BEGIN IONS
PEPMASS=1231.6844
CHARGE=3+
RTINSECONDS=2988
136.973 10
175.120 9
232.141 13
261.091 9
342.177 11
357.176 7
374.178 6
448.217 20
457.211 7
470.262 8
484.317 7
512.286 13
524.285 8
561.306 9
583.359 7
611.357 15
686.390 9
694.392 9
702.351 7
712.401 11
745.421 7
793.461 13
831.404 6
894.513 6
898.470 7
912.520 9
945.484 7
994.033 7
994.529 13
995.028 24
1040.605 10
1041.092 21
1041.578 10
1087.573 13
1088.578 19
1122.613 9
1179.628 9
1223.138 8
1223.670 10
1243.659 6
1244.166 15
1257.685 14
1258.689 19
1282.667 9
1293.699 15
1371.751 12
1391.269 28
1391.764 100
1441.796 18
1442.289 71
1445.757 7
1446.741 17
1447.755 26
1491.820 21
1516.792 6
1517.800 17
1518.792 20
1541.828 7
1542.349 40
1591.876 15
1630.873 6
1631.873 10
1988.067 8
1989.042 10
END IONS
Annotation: 175.120 [y1+ +R]; 898.470 [y8+]; 1040.605 [y20++]; 1243.659 [y23++ +ENY]; 1391.269 [y26++ +PVV]; 1441.796 [y27++ +T]; 1541.828 [y29++ +TV]; 512.286 [b6+]; 611.357 [b7+ +V]; 712.401 [b8+ +T]; 912.520 [b10+ +VT]; 694.392 [b8-H2O+]; 793.461 [b9-H2O+]; 894.513 [b10-H2O+]; 583.359 [a7+]; 1244.166 [y23++ iso1]
Likeliest peptide: GIVGGQVTVTPVVENYPGFADIAGIKLVEVLSSHAR [tentative]

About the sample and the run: The study covers Nitratidesulfovibrio vulgaris str. Hildenborough and Methanococcus maripaludis S2. Sample details: material: whole cells; medium: CCMA medium, anaerobic, 37 °C; time: stationary phase. Protein digestion was performed with trypsin. Instrument: Orbitrap Exploris 480 (fragmentation by HCD).